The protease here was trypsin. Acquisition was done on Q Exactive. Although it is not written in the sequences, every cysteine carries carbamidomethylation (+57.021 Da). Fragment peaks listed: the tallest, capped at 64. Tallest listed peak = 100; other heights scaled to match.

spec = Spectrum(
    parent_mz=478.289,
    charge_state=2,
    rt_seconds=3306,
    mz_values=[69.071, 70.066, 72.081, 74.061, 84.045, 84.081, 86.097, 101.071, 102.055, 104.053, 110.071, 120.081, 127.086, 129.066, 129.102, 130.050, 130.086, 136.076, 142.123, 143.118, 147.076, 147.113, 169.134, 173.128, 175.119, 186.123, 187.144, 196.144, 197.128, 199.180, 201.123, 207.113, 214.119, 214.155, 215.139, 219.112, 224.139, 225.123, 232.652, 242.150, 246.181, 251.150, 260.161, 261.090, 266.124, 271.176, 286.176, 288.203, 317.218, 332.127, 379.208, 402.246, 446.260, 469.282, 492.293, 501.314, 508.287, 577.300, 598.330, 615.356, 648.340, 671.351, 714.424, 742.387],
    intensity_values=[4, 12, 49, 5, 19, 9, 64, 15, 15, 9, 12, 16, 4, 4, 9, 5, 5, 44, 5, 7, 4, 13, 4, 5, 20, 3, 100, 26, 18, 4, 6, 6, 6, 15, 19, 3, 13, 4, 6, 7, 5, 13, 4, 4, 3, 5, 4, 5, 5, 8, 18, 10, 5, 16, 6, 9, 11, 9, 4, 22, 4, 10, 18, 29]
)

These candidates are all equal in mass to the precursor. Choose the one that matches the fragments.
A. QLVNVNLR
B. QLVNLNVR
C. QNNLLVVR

Answer: A (QLVNVNLR). Matched fragment ions of the b and y series: 7 for A, 5 for B and 1 for C.

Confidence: near certain
Peak labels:
y1 +R 175.119
y2 +L 288.203
y3 +N 402.246
y4 +V 501.314
y5 +N 615.356
y6 +V 714.424
b2 +QL 242.150
y2-NH3 271.176
y5-NH3 598.330
b2-H2O 224.139
b2-NH3 225.123
a1 101.071
a2 214.155
parent-H2O²⁺ 469.282
imm(V) 72.081
imm(Q-NH3) 84.045
imm(L/I) 86.097
Probable second peptide in the scan: IHQIEYAMEAVK, 3+, precursor 477.92. Ions: y1 147.113, y2 246.181, b2 251.150, y3 317.218, b3 379.208, y4 446.260, b4 492.293, y5 577.300, y6 648.340